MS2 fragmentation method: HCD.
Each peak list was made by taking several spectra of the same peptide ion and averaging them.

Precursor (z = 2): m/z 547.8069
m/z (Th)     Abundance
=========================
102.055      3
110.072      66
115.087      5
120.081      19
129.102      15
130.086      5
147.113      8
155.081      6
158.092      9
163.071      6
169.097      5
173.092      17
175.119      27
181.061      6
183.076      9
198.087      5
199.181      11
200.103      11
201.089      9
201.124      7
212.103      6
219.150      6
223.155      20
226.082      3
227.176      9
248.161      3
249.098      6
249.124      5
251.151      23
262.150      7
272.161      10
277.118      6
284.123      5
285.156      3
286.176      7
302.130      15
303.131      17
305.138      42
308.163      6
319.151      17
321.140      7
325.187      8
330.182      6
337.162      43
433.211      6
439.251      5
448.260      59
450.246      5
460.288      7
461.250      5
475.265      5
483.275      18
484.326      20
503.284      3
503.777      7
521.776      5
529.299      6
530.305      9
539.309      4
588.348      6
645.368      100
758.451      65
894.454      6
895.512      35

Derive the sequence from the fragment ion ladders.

The precursor's neutral mass is 1093.599 Da, given m/z 547.8069 and charge 2+.

Reading from the C-terminal end, the y series starts at water plus a proton (19.018):
y1 175.119: +156.101 = R
y2 262.150: +87.031 = S
y4 460.288: +198.138 = a gap consistent with V + V
y5 588.348: +128.060 = Q
y6 645.368: +57.020 = G
y7 758.451: +113.083 = L/I
y8 895.512: +137.061 = H
MH+ minus the last y ion: 199.09 = a gap consistent with A + Q

b fragments, read from the N-terminus, starting with one proton (1.007):
b2 200.103: +199.096 = a gap consistent with A + Q
b3 337.162: +137.059 = H
b4 450.246: +113.084 = L/I

The steps fix {199.096}HLGQ{198.138}SR, where a mass stands for residues that they leave open. Any L could be I.

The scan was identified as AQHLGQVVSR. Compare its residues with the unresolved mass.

199.096 Da is AQ, whose residues add up to 199.096.
198.138 Da is VV, whose residues add up to 198.137.
Whole peptide: calculated 1093.599 Da, measured 1093.599.

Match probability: 99%
Fragment matches: 110.072 -> imm(H), 158.092 -> y1-NH3, 175.119 -> y1, 183.076 -> b2-NH3, 200.103 -> b2, 223.155 -> int HL-CO, 251.151 -> int HL, 262.150 -> y2, 285.156 -> int GQV, 286.176 -> int VVS, 319.151 -> b3-H2O, 337.162 -> b3, 439.251 -> y8-H2O 2+, 448.260 -> y8 2+, 450.246 -> b4, 460.288 -> y4, 503.284 -> y9-H2O 2+, 503.777 -> y9-NH3 2+, 588.348 -> y5, 645.368 -> y6, 758.451 -> y7, 895.512 -> y8